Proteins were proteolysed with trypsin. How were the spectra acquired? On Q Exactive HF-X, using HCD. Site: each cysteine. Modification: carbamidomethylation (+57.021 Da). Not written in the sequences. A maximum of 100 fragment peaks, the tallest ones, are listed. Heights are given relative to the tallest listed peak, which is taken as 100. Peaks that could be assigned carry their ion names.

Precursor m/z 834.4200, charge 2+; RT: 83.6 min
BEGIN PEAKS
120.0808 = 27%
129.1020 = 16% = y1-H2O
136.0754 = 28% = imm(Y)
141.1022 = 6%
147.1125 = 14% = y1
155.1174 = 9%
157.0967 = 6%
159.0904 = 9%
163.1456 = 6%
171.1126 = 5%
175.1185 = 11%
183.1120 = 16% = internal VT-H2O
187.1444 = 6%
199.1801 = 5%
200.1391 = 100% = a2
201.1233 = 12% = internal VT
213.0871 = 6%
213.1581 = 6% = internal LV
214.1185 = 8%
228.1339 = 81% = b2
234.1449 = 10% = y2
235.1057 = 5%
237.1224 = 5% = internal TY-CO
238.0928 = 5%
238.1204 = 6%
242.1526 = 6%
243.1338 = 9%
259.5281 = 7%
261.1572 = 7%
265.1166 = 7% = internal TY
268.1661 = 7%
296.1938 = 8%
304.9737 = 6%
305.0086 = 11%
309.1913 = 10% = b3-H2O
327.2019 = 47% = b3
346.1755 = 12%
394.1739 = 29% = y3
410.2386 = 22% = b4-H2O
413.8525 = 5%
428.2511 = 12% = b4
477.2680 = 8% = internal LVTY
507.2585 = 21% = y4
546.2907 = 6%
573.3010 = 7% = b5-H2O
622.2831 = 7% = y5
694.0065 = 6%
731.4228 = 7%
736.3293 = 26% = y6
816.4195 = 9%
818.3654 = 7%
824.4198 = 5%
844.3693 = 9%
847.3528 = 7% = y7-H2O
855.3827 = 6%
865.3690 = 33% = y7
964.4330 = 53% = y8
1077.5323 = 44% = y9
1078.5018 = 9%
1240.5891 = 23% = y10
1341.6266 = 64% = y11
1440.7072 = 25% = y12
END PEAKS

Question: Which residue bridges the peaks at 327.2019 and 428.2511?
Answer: Measured gap 101.0492 versus residue mass 101.0477: a match to threonine (T).

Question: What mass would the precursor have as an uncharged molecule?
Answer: In daltons, 1666.825, from (m/z − 1.00728) × 2.

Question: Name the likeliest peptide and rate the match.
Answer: NLVTYLVENDLCSK
P(correct): 0.99

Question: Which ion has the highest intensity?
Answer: m/z 200.1391, ion a2, the first 2 residues (NL), charge 1+, minus CO.